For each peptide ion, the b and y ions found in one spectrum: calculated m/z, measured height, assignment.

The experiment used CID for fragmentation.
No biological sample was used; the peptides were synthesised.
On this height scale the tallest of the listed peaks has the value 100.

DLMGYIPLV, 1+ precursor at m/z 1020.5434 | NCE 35
328.223   4 (y3)
417.180   2 (b4)
441.307   5 (y4)
580.244   25 (b5)
661.392   1 (y6)
693.328   100 (b6)
790.380   7 (b7)
792.432   4 (y7)
903.464   41 (b8)

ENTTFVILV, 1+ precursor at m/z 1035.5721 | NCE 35
443.323   1 (y4)
590.391   3 (y5)
593.257   6 (b5)
691.439   3 (y6)
692.325   20 (b6)
792.487   3 (y7)
805.409   61 (b7)
918.493   100 (b8)

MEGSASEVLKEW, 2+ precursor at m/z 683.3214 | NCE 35
205.097   12 (y1)
261.090   10 (b2)
318.112   5 (b3)
334.140   5 (y2)
402.219   1 (y6²⁺)
405.144   2 (b4)
445.735   1 (y7²⁺)
462.235   27 (y3)
476.181   5 (b5)
481.253   2 (y8²⁺)
516.755   4 (b10²⁺)
524.769   6 (y9²⁺)
553.280   8 (y10²⁺)
563.213   11 (b6)
575.319   23 (y4)
581.276   42 (b11²⁺)
617.801   6 (y11²⁺)
674.387   100 (y5)
692.256   2 (b7)
791.324   10 (b8)
803.430   5 (y6)
890.462   12 (y7)
904.408   17 (b9)
961.499   6 (y8)
1032.503   20 (b10)
1048.531   4 (y9)
1105.552   27 (y10)
1161.546   33 (b11)
1234.595   2 (y11)

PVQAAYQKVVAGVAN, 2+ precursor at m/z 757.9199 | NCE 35
303.166   2 (y3)
325.187   10 (b3)
360.188   7 (y4)
396.224   9 (b4)
431.225   16 (y5)
443.743   2 (b8²⁺)
467.261   17 (b5)
493.277   3 (b9²⁺)
530.293   7 (y6)
542.811   5 (b10²⁺)
560.311   2 (y11²⁺)
578.330   7 (b11²⁺)
595.830   2 (y12²⁺)
606.840   53 (b12²⁺)
629.362   6 (y7)
630.325   23 (b6)
656.375   100 (b13²⁺)
659.859   5 (y13²⁺)
691.893   70 (b14²⁺)
709.394   3 (y14²⁺)
885.515   8 (y9)
886.478   9 (b8)
985.547   22 (b9)
1048.579   13 (y10)
1084.615   47 (b10)
1119.616   6 (y11)
1155.652   31 (b11)
1190.653   4 (y12)
1212.674   8 (b12)
1311.742   11 (b13)
1382.779   1 (b14)

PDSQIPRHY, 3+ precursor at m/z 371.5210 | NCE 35
182.081   31 (y1)
213.087   15 (b2)
286.651   29 (y4²⁺)
300.119   3 (b3)
319.140   3 (y2)
343.193   6 (y5²⁺)
397.711   10 (b7²⁺)
407.222   5 (y6²⁺)
428.178   44 (b4)
450.738   85 (y7²⁺)
466.241   66 (b8²⁺)
475.241   35 (y3)
508.251   100 (y8²⁺)
541.262   6 (b5)
572.294   92 (y4)
685.378   8 (y5)
794.416   2 (b7)

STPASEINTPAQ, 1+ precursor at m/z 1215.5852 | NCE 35
416.214   3 (y4)
530.257   7 (y5)
573.251   3 (b6)
643.341   8 (y6)
686.336   8 (b7)
772.384   3 (y7)
800.378   9 (b8)
859.416   6 (y8)
901.426   100 (b9)
998.479   2 (b10)
1027.505   78 (y10)
1069.516   25 (b11)

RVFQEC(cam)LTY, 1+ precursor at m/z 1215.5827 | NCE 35
403.245   9 (b3)
531.304   19 (b4)
556.244   1 (y4)
660.346   100 (b5)
820.377   19 (b6)
933.461   20 (b7)
960.413   3 (y7)
1034.509   48 (b8)
1059.482   3 (y8)

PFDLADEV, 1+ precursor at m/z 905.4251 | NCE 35
360.155   26 (b3)
362.156   1 (y3)
433.193   2 (y4)
473.239   16 (b4)
544.277   27 (b5)
546.277   6 (y5)
659.304   67 (b6)
661.304   5 (y6)
788.346   100 (b7)
808.372   4 (y7)

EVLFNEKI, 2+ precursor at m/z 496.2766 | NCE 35
229.118   16 (b2)
252.145   6 (y4²⁺)
260.197   21 (y2)
342.202   6 (b3)
382.221   67 (y6²⁺)
389.239   28 (y3)
430.729   7 (b7²⁺)
431.755   2 (y7²⁺)
489.271   2 (b4)
503.282   100 (y4)
603.314   1 (b5)
650.351   91 (y5)
732.356   3 (b6)
763.435   57 (y6)
860.451   9 (b7)

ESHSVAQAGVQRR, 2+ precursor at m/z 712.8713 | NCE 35
441.173   6 (b4)
459.279   3 (y3)
492.789   3 (y9²⁺)
536.305   6 (y10²⁺)
540.241   6 (b5)
604.834   26 (y11²⁺)
611.278   6 (b6)
615.369   6 (y5)
625.815   6 (b12²⁺)
648.350   100 (y12²⁺)
686.406   11 (y6)
810.374   6 (b8)
885.501   3 (y8)
1250.624   17 (b12)

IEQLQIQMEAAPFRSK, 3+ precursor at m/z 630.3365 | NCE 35
243.134   7 (b2)
317.687   1 (y5²⁺)
353.206   2 (y6²⁺)
371.193   4 (b3)
484.277   2 (b4)
518.766   2 (y9²⁺)
582.795   5 (y10²⁺)
612.335   5 (b5)
634.367   2 (y5)
639.337   9 (y11²⁺)
703.366   19 (y12²⁺)
705.404   2 (y6)
725.419   2 (b6)
759.909   19 (y13²⁺)
776.441   1 (y7)
823.938   100 (y14²⁺)
888.459   19 (y15²⁺)